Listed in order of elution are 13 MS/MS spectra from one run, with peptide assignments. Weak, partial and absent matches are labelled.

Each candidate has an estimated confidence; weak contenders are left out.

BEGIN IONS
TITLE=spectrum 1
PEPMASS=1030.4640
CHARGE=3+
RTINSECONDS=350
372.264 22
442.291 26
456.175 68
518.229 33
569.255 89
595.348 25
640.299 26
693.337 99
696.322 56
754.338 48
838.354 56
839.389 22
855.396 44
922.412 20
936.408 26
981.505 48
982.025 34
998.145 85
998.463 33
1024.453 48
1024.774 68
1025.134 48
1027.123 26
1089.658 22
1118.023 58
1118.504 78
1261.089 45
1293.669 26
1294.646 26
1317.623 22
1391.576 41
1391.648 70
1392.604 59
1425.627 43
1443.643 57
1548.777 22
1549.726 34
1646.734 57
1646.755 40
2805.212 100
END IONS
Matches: {"PDNEIANTPYQEAPSAPETNQEPGS[Phospho]PKK": "strong"}
Modified residues: phosphorylation on S25
Formula: C128H198N35O52P
Monoisotopic mass: 3088.3663 Da
Share of listed intensity explained: 60%
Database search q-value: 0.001
Neutral mass: 3088.370 Da
Ion assignments:
m/z 372.264: y3+
m/z 456.175: b4+
m/z 518.229: int(PYQE)
m/z 569.255: b5+
m/z 595.348: y6-H3PO4+
m/z 640.299: b6+
m/z 693.337: y6+
m/z 696.322: y12++
m/z 754.338: b7+
m/z 838.354: b8-NH3+
m/z 855.396: b8+
m/z 1024.453: precursor-H2O+++
m/z 1024.774: precursor-NH3+++
m/z 1118.023: y20++
m/z 1261.089: y23++
m/z 1293.669: y12-H3PO4+
m/z 1317.623: y24++
m/z 1391.648: y12+
m/z 1425.627: b13-H2O+
m/z 1443.643: b13+
m/z 1548.777: y15-H3PO4+
m/z 1549.726: y14+
m/z 1646.734: y15+

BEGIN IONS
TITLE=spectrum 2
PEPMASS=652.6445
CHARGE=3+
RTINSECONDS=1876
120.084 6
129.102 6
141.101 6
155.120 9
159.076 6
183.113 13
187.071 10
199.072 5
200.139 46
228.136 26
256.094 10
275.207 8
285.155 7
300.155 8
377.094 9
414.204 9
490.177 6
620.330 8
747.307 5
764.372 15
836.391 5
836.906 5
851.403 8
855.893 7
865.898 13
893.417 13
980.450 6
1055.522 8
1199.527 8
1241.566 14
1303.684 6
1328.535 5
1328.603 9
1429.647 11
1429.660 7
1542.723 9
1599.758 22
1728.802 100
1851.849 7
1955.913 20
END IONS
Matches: {"NIGEITSGGFSPC[Glutathione]LKK": "strong"}
Modified residues: glutathionylation on C13
Formula: C82H134N22O29S2
Monoisotopic mass: 1954.9128 Da
Share of listed intensity explained: 64%
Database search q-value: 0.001
Neutral mass: 1954.912 Da
Ion assignments:
m/z 129.102: y1-H2O+
m/z 159.076: int(GE-CO)
m/z 187.071: int(GE)
m/z 200.139: a2+
m/z 228.136: b2+
m/z 275.207: y2+
m/z 285.155: b3+
m/z 300.155: int(IGE)
m/z 414.204: b4+
m/z 836.391: y13++
m/z 855.893: y14-H2O++
m/z 893.417: y5+
m/z 980.450: y6+
m/z 1241.566: y9+
m/z 1328.603: y10+
m/z 1429.647: y11+
m/z 1542.723: y12+
m/z 1728.802: y14+
m/z 1955.913: precursor+

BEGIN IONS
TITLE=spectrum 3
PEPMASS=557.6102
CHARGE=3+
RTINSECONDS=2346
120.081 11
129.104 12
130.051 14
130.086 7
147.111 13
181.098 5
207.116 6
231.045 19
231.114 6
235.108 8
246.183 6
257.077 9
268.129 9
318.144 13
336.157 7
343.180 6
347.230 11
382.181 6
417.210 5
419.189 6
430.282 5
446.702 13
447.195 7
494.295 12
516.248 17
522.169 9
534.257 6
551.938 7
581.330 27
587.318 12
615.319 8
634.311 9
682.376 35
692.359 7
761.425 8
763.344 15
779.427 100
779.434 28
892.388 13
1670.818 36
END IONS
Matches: {"KLC[Glutathione]LEPTSFTVK": "strong"}
Modified residues: glutathionylation on C3
Formula: C72H119N17O24S2
Monoisotopic mass: 1669.8055 Da
Share of listed intensity explained: 68%
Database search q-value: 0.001
Neutral mass: 1669.809 Da
Ion assignments:
m/z 120.081: immonium F
m/z 129.104: y1-H2O+
m/z 130.086: y1-NH3+
m/z 147.111: y1+
m/z 235.108: int(SF)
m/z 246.183: y2+
m/z 318.144: int(TSF-H2O)
m/z 336.157: int(TSF)
m/z 347.230: y3+
m/z 382.181: b4++
m/z 446.702: b5++
m/z 494.295: y4+
m/z 522.169: int(LC[Glutathione])
m/z 534.257: int(PTSFT)
m/z 551.938: precursor-NH3+++
m/z 581.330: y5+
m/z 682.376: y6+
m/z 761.425: y7-H2O+
m/z 763.344: b4+
m/z 779.427: y7+
m/z 892.388: b5+
m/z 1670.818: precursor+

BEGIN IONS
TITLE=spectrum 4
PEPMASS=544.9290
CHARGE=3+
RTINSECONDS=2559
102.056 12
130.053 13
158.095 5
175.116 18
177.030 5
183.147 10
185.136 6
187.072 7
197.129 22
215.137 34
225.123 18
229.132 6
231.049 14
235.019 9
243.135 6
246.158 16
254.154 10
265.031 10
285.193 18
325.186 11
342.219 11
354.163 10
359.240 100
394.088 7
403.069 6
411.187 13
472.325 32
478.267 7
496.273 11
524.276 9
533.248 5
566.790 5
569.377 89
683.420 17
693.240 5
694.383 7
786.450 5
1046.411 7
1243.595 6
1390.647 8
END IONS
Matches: {"ELEGIC[Glutathione]NPIIAR": "strong"}
Modified residues: glutathionylation on C6
Formula: C67H113N19O24S2
Monoisotopic mass: 1631.7647 Da
Share of listed intensity explained: 72%
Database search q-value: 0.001
Neutral mass: 1631.765 Da
Ion assignments:
m/z 102.056: a1+
m/z 158.095: y1-NH3+
m/z 175.116: y1+
m/z 187.072: int(EG)
m/z 215.137: a2+
m/z 225.123: b2-H2O+
m/z 229.132: y2-NH3+
m/z 243.135: b2+
m/z 246.158: y2+
m/z 285.193: y5++
m/z 325.186: int(NPI)
m/z 342.219: y6++
m/z 354.163: b3-H2O+
m/z 359.240: y3+
m/z 411.187: b4-H2O+
m/z 472.325: y4+
m/z 524.276: b5-H2O+
m/z 569.377: y5+
m/z 683.420: y6+
m/z 1390.647: y10+

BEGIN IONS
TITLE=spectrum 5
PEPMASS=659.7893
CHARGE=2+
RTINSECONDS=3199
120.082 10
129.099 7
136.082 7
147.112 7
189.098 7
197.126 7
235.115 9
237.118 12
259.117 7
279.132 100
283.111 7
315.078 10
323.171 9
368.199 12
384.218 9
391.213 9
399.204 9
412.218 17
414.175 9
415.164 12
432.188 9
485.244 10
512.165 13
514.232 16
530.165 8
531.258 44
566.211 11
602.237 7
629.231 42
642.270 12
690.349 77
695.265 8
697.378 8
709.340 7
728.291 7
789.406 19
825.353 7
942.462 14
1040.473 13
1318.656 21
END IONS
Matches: {"S[Phospho]FSNIPVTNPY": "weak", "SFS[Phospho]NIPVTNPY": "very weak"}
Localization is not certain.
Neutral mass: 1317.564 Da
Ion assignments for the first candidate:
m/z 120.082: immonium F
m/z 197.126: int(PV)
m/z 279.132: y2+
m/z 315.078: b2+
m/z 412.218: int(SNIP)
m/z 531.258: b5-H3PO4+
m/z 629.231: b5+
m/z 690.349: y6+
m/z 825.353: b7+
m/z 942.462: b9-H3PO4+

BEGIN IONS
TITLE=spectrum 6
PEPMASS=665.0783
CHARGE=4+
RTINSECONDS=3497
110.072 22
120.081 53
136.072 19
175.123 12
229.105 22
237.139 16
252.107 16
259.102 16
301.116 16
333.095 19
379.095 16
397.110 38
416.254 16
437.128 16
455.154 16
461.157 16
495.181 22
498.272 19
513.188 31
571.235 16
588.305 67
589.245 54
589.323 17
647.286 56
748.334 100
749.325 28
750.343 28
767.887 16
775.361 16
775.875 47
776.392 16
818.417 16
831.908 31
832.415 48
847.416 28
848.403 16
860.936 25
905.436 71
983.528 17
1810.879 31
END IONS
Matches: {"IRQDVSQEGNHGLDIFVC[Carbamidomethyl]GDQIR via the M+1 peak": "strong"}
Modified residues: carbamidomethylation on C18
Formula: C111H178N36O38S
Monoisotopic mass: 2655.2823 Da
Share of listed intensity explained: 41%
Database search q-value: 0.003
Neutral mass: 2656.284 Da (M+1 peak)
Ion assignments:
m/z 110.072: immonium H
m/z 120.081: immonium F
m/z 416.254: y3+
m/z 588.305: y5+
m/z 748.334: y6+
m/z 775.361: b14++
m/z 831.908: b15++
m/z 832.415: b15++ 13C
m/z 847.416: y7+
m/z 848.403: y22+++
m/z 905.436: b16++

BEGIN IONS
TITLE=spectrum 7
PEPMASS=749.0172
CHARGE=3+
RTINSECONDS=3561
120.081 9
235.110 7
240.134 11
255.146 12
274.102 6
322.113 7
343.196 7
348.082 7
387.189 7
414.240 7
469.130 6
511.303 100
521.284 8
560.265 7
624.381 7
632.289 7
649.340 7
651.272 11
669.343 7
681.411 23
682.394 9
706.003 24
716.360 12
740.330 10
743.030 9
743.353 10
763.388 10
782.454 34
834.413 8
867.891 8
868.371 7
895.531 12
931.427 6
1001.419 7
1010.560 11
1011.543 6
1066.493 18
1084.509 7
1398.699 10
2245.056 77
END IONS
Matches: {"DC[Glutathione]HELGKFDLTGIPAAPR": "very weak"}
Neutral mass: 2244.030 Da
Ion assignments:
m/z 120.081: immonium F
m/z 240.134: int(PAA)
m/z 255.146: y2-NH3+
m/z 387.189: int(DLTG)
m/z 414.240: y4+
m/z 511.303: y5+
m/z 624.381: y6+
m/z 681.411: y7+
m/z 743.353: precursor-NH3+++
m/z 782.454: y8+
m/z 867.891: b13++
m/z 895.531: y9+
m/z 1010.560: y10+

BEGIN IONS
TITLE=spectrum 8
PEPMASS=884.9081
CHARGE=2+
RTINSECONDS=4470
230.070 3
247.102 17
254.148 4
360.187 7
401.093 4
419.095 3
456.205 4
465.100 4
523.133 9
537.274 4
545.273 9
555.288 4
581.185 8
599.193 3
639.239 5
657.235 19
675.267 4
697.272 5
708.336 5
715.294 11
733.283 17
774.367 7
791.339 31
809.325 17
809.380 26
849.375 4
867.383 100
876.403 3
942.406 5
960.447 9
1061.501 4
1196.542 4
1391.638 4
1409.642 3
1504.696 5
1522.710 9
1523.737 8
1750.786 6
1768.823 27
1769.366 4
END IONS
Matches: {"ASIDSVNSWTYNAINN": "strong"}
Modified residues: none
Formula: C76H113N21O28
Monoisotopic mass: 1767.8064 Da
Share of listed intensity explained: 36%
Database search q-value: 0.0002
Neutral mass: 1767.802 Da
Ion assignments:
m/z 247.102: y2+
m/z 254.148: b3-H2O+
m/z 360.187: y3+
m/z 456.205: b5-H2O+
m/z 545.273: y5+
m/z 555.288: b6-H2O+
m/z 708.336: y6+
m/z 774.367: b8+
m/z 809.380: y7+
m/z 876.403: precursor-NH3++
m/z 960.447: b9+
m/z 1061.501: b10+
m/z 1196.542: y10+
m/z 1391.638: b13-H2O+
m/z 1409.642: b13+
m/z 1504.696: b14-H2O+
m/z 1522.710: b14+
m/z 1768.823: precursor+

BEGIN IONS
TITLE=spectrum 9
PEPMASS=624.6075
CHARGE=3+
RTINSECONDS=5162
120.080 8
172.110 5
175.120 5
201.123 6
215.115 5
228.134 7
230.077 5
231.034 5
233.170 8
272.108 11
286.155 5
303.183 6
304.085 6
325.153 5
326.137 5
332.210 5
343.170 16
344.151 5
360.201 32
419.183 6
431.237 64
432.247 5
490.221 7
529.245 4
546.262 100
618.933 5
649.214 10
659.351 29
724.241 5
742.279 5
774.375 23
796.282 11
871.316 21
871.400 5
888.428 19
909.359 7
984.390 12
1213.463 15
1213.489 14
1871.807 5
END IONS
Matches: {"MC[Glutathione]ALFINDLDAGAGR": "strong"}
Modified residues: glutathionylation on C2
Formula: C76H122N22O27S3
Monoisotopic mass: 1870.8012 Da
Share of listed intensity explained: 76%
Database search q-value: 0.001
Neutral mass: 1870.801 Da
Ion assignments:
m/z 120.080: immonium F
m/z 175.120: y1+
m/z 215.115: y2-NH3+
m/z 228.134: int(IN)
m/z 230.077: int(ND)
m/z 286.155: y3-NH3+
m/z 303.183: y3+
m/z 343.170: y4-NH3+
m/z 360.201: y4+
m/z 431.237: y5+
m/z 529.245: y6-NH3+
m/z 546.262: y6+
m/z 618.933: precursor-NH3+++
m/z 659.351: y7+
m/z 724.241: b4+
m/z 774.375: y8+
m/z 871.316: b5+
m/z 871.400: y9-NH3+
m/z 888.428: y9+
m/z 984.390: b6+
m/z 1213.463: b8+
m/z 1871.807: precursor+

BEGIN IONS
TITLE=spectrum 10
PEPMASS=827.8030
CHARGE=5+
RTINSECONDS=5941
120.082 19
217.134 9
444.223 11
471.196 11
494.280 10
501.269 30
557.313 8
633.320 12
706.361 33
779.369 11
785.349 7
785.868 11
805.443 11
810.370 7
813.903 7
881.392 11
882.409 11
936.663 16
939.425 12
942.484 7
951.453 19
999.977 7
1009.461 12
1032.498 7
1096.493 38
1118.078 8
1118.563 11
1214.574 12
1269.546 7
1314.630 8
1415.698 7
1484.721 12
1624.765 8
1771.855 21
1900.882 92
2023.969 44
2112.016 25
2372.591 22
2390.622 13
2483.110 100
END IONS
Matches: {"RHSLPDVHEDQVASAEEPLPFAQISNAVSGATM[Oxidation]GDNVTK via the M+1 peak": "strong"}
Modified residues: oxidation on M33
Formula: C175H277N51O63S
Monoisotopic mass: 4132.9760 Da
Share of listed intensity explained: 49%
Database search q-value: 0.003
Neutral mass: 4133.979 Da (M+1 peak)
Ion assignments:
m/z 120.082: immonium F
m/z 444.223: int(PFAQ)
m/z 494.280: b4+
m/z 633.320: y6+
m/z 706.361: b6+
m/z 805.443: b7+
m/z 881.392: y8+
m/z 942.484: b8+
m/z 1009.461: y10+
m/z 1032.498: y11-CH4SO+
m/z 1096.493: y11+
m/z 1314.630: b11+
m/z 1484.721: b13+
m/z 1624.765: b15-H2O+
m/z 1771.855: b16+
m/z 1900.882: b17+
m/z 2023.969: y20+

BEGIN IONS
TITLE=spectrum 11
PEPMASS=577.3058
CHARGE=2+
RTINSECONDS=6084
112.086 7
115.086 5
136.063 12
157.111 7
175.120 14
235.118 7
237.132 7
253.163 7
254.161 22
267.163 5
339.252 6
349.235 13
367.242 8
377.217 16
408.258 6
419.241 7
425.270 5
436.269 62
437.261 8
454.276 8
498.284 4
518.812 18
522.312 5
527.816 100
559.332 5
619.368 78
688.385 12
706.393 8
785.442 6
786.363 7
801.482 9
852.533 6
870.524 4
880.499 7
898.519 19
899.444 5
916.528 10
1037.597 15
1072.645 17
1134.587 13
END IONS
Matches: {"RPLS[Phospho]PPHLR via the M+1 peak": "very strong"}
Modified residues: phosphorylation on S4
Formula: C48H82N17O14P
Monoisotopic mass: 1151.5965 Da
Share of listed intensity explained: 69%
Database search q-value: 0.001
Neutral mass: 1152.597 Da (M+1 peak)
Ion assignments:
m/z 112.086: immonium R-NH3
m/z 175.120: y1+
m/z 235.118: int(PH)
m/z 237.132: b2-NH3+
m/z 254.161: b2+
m/z 267.163: b5-H3PO4++
m/z 339.252: a3+
m/z 349.235: b3-H2O+
m/z 367.242: b3+
m/z 425.270: y3+
m/z 436.269: b4-H3PO4+
m/z 522.312: y4+
m/z 527.816: precursor-H3PO4++
m/z 619.368: y5+
m/z 688.385: y6-H3PO4+
m/z 786.363: y6+
m/z 801.482: y7-H3PO4+
m/z 880.499: b8-H3PO4+
m/z 898.519: y8-H3PO4+
m/z 899.444: y7+

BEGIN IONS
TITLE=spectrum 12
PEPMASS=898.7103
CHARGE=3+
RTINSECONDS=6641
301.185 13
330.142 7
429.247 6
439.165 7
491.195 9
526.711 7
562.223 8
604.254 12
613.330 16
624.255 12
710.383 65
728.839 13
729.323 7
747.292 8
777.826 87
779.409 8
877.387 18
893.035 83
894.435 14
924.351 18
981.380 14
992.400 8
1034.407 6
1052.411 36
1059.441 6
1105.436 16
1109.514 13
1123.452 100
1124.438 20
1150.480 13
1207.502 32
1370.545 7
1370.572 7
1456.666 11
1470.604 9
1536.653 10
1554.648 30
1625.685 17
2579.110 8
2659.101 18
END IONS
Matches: no reliable match
Neutral mass: 2693.109 Da

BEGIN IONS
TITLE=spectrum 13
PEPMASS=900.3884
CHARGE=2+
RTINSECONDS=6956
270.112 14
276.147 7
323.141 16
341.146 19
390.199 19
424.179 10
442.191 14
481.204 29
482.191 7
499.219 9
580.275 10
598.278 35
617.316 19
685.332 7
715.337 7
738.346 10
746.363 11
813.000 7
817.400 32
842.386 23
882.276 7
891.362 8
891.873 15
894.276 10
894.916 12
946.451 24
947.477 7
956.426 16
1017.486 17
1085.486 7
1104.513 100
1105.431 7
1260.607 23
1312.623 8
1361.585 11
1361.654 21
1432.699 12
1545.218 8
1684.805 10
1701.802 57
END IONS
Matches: {"AS[Phospho]Q[Deamidated]ATGVSAEAENLNEK": "strong"}
Modified residues: phosphorylation on S2 and deamidation on Q3
Formula: C69H115N20O34P
Monoisotopic mass: 1798.7622 Da
Share of listed intensity explained: 61%
Neutral mass: 1798.762 Da
Ion assignments:
m/z 270.112: b3-H3PO4+
m/z 341.146: b4-H3PO4+
m/z 390.199: y3+
m/z 442.191: b5-H3PO4+
m/z 499.219: b6-H3PO4+
m/z 598.278: b7-H3PO4+
m/z 617.316: y5+
m/z 746.363: y6+
m/z 817.400: y7+
m/z 891.873: precursor-NH3++
m/z 946.451: y8+
m/z 956.426: b11-H3PO4+
m/z 1017.486: y9+
m/z 1085.486: b12-H3PO4+
m/z 1104.513: y10+
m/z 1260.607: y12+
m/z 1312.623: b14-H3PO4+
m/z 1361.654: y13+
m/z 1432.699: y14+

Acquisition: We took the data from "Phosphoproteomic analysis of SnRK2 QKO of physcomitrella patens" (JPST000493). Experimental condition: organism: Physcomitrella patens. The peptides come from proteins digested with trypsin. The instrument was TripleTOF 5600.